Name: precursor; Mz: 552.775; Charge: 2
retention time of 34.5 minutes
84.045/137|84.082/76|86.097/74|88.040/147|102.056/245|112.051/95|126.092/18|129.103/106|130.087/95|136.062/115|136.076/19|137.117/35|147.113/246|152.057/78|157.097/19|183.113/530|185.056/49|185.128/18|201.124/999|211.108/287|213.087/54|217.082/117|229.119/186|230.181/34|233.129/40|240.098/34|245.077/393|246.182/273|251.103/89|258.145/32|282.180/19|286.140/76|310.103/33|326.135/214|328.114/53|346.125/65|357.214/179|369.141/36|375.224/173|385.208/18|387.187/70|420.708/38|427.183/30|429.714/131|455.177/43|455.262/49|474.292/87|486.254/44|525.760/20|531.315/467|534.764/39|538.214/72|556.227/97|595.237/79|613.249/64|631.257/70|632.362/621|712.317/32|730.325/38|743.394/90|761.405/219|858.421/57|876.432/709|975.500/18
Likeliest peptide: EVDETGVEVK [confident]
Calculated monoisotopic mass: 1103.5346 Da
Explained intensity: 80%
What each peak is:
84.045/137 "immonium E-18"|84.082/76 "immonium K-17"|86.097/74 "unknown"|88.040/147 "immonium D"|102.056/245 "a1"|112.051/95 "unknown"|126.092/18 "unknown"|129.103/106 "y1-18"|130.087/95 "y1-17"|136.062/115 "unknown"|136.076/19 "unknown"|137.117/35 "unknown"|147.113/246 "y1"|152.057/78 "unknown"|157.097/19 "GV internal"|183.113/530 "unknown"|185.056/49 "unknown"|185.128/18 "unknown"|201.124/999 "a2"|211.108/287 "b2-18"|213.087/54 "unknown"|217.082/117 "DE-28 internal"|229.119/186 "b2"|230.181/34 "unknown"|233.129/40 "unknown"|240.098/34 "unknown"|245.077/393 "DE internal"|246.182/273 "y2"|251.103/89 "unknown"|258.145/32 "TGV internal"|282.180/19 "unknown"|286.140/76 "GVE internal"|310.103/33 "unknown"|326.135/214 "b3-18"|328.114/53 "DET-18 internal"|346.125/65 "DET internal"|357.214/179 "y3-18"|369.141/36 "unknown"|375.224/173 "y3"|385.208/18 "GVEV internal"|387.187/70 "ETGV internal"|420.708/38 "unknown"|427.183/30 "unknown"|429.714/131 "y8-18(2+)"|455.177/43 "b4-18"|455.262/49 "unknown"|474.292/87 "y4"|486.254/44 "unknown"|525.760/20 "unknown"|531.315/467 "y5"|534.764/39 "unknown"|538.214/72 "unknown"|556.227/97 "b5-18"|595.237/79 "unknown"|613.249/64 "b6-18"|631.257/70 "b6"|632.362/621 "y6"|712.317/32 "b7-18"|730.325/38 "b7"|743.394/90 "y7-18"|761.405/219 "y7"|858.421/57 "y8-18"|876.432/709 "y8"|975.500/18 "y9"

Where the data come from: The sample was sourced from Homo sapiens. Recorded for this sample: strain: U2OS; material: cells; time: 2 h; extract: TiO2 phosphopeptide enrichment; method: SILAC; Q Exactive; fraction: TiO2 round 1, SCX fraction 01. Frag. method: HCD.